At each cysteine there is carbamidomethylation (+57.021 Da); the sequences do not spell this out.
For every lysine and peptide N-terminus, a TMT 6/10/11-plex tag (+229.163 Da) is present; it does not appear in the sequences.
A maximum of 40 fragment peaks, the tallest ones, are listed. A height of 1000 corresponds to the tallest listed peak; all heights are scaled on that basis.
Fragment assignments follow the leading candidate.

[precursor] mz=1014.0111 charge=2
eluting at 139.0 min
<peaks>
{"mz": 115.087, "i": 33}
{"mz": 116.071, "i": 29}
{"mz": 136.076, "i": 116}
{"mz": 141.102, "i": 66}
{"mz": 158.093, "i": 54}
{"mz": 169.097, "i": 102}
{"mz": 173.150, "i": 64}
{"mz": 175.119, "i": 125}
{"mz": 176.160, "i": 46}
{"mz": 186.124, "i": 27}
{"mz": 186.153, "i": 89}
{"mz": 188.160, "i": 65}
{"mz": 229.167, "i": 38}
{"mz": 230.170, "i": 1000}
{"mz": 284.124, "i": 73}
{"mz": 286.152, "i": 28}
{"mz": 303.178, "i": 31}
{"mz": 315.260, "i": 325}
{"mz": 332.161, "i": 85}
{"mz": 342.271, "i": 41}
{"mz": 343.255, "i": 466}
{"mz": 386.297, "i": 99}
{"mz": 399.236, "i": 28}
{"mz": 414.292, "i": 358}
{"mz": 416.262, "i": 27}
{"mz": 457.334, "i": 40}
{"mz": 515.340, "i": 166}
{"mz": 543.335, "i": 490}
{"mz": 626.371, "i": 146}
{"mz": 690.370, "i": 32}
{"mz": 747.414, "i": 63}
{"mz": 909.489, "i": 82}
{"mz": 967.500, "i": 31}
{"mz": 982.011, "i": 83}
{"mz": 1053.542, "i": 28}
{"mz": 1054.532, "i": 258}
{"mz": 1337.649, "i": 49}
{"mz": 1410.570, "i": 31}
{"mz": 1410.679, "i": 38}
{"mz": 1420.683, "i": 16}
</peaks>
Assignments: {"175.119": "y1", "303.178": "y3", "416.262": "y4", "747.414": "y7", "967.500": "y9", "1054.532": "y10", "1337.649": "y13", "343.255": "b1", "414.292": "b2", "543.335": "b3", "690.370": "b4", "158.093": "y1-NH3", "286.152": "y3-NH3", "399.236": "y4-NH3", "1420.683": "y14-CH4SO", "626.371": "b4-CH4SO", "909.489": "b7-CH4SO", "1053.542": "b9-CH4SO", "315.260": "a1", "386.297": "a2", "515.340": "a3", "982.011": "precursor-CH4SO^2", "141.102": "int. PA-CO", "169.097": "int. PA", "284.124": "int. PAD", "332.161": "int. YPA", "136.076": "Y immonium", "230.170": "cleaved tag"}
Top hit: LAEM[Oxidation]PADSGYPAYLGAR
Chance of being right: 99%
Alternatives: none found
Modifications: oxidation on M4
Elemental formula: C87[13C]4H140N21[15N]O28S
Theoretical neutral mass: 2026.0033 Da
Share of listed intensity explained: 89%
Backbone bonds with an ion: 10 of 16
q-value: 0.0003
Measured neutral mass: 2026.008 Da

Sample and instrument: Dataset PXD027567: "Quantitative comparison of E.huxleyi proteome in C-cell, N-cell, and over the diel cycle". The origin of the sample is Emiliania huxleyi. Cells sonicated in SDS buffer, FASP/on-filter tryptic digest, TMT labelling, C18 desalting; nanoLC (EASY-nLC 1000, C18, 4 h gradient) on Q Exactive HF. Protease used: trypsin. Instrument: Q Exactive HF (fragmentation by HCD).